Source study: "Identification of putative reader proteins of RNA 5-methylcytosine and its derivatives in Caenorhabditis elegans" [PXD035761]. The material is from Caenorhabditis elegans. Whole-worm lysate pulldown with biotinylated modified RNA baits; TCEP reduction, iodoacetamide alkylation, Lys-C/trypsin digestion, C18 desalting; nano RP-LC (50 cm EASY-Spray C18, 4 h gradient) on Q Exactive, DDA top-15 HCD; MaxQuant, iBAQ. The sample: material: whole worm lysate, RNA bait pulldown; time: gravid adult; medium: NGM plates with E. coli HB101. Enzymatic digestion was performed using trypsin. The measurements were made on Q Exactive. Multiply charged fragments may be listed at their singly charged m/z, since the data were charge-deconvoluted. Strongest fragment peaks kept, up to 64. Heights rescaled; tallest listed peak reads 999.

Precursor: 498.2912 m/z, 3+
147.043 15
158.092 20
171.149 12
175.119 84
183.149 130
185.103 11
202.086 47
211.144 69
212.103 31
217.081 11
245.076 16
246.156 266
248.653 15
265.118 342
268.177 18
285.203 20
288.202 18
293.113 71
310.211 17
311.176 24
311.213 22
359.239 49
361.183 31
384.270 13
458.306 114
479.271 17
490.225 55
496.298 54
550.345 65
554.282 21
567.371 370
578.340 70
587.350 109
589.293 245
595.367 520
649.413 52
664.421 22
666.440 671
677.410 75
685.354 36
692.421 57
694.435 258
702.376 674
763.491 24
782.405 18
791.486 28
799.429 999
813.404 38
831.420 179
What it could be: {"KRPNVVPIVEDAR": "99%"}
Modified residues: none | Chemical formula: C65H113N21O19 | Theoretical neutral mass: 1491.8522 Da | Matched intensity: 79% | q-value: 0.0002 | Protein's organism: Caenorhabditis elegans | Order taken from the database: K1-R2, P3-N4
Peak identities:
mz,ion
158.092,y1-NH3+
175.119,y1+
183.149,internal PI-CO
211.144,internal PI
212.103,internal PN
217.081,internal ED-CO
245.076,internal ED
246.156,y2+
248.653,b4++
268.177,b2-NH3+
285.203,b2+
310.211,internal VPI
361.183,y3+
479.271,b4-NH3+
490.225,y4+
496.298,b4+
554.282,internal PIVED
567.371,a5+
578.340,b5-NH3+
589.293,y5+
595.367,b5+
666.440,a6+
677.410,b6-NH3+
685.354,y6-NH3+
694.435,b6+
702.376,y6+
763.491,a7+
782.405,y7-NH3+
791.486,b7+
799.429,y7+